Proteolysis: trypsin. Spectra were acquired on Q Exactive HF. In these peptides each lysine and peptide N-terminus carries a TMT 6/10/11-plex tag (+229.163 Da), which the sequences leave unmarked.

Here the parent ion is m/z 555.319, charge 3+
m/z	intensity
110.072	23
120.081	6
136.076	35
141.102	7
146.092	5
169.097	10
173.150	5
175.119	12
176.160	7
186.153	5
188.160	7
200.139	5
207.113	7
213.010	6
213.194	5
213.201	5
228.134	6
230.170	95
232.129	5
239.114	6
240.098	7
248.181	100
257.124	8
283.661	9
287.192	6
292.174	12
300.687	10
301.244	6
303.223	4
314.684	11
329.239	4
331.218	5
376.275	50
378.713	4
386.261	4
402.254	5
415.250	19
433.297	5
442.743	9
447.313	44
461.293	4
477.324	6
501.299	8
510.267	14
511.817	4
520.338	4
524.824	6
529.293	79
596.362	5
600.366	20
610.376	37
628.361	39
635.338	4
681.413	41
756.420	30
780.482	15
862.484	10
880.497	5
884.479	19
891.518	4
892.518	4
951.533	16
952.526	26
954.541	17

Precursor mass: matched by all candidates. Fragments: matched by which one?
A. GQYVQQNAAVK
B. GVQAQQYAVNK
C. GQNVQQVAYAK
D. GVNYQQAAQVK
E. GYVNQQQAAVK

Which one? C, GQNVQQVAYAK.

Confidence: high, 99%
Fragment annotation: 376.275 is y1; 447.313 is y2; 610.376 is y3; 681.413 is y4; 780.482 is y5; 287.192 is b1; 415.250 is b2; 529.293 is b3; 628.361 is b4; 756.420 is b5; 884.479 is b6; 891.518 is y6-NH3; 501.299 is a3; 600.366 is a4; 200.139 is VQ-CO internal; 228.134 is VQ internal; 257.124 is QQ internal; 136.076 is imm Y; 230.170 is intact tag; 892.518 is y6-NH3 isotope